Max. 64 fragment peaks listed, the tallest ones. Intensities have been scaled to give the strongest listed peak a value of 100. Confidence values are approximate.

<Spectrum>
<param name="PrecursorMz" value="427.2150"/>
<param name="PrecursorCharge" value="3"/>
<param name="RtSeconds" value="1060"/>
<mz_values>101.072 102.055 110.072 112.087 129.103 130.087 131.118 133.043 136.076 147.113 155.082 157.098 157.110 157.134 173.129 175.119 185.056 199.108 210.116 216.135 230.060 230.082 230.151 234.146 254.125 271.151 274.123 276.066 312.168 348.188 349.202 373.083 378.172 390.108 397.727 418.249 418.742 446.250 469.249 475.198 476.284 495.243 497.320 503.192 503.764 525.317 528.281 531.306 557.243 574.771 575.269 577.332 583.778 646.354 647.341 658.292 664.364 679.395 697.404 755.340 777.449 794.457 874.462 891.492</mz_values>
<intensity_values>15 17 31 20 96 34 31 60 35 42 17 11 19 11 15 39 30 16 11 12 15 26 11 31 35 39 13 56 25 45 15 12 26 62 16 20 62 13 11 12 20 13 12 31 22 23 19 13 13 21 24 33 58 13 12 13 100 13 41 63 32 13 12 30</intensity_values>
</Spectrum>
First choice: IC(cam)DNLSTKNSK
Confidence in the match: 65%
Other contenders: LC(cam)DNLSTKNSK - 35%
Neutral mass: 1278.623 Da
Ions assigned, taking the likeliest candidate:
  664.364 y6
  129.103 y1-H2O
  390.108 int C(cam)DN
  133.043 imm(C(cam))
  583.778 y10++
  348.188 y3
  147.113 y1
  130.087 y1-NH3
  577.332 y5
  777.449 y7
  234.146 y2
  503.192 b4
  891.492 y8
  575.269 y10-NH3++
  503.764 y9++
  574.771 y10-H2O++
  476.284 y4
  646.354 y6-H2O
  446.250 y8++
  274.123 b2
  216.135 y2-H2O
  475.198 a4
  874.462 y8-NH3
  647.341 y6-NH3

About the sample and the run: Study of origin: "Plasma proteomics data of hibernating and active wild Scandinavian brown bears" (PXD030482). Sample species: Ursus arctos arctos. Sample conditions: material: blood plasma (EDTA); extract: 50K MWCO filter permeate. Proteins were digested with trypsin. Precursors were fragmented using HCD; instrument: Q Exactive HF.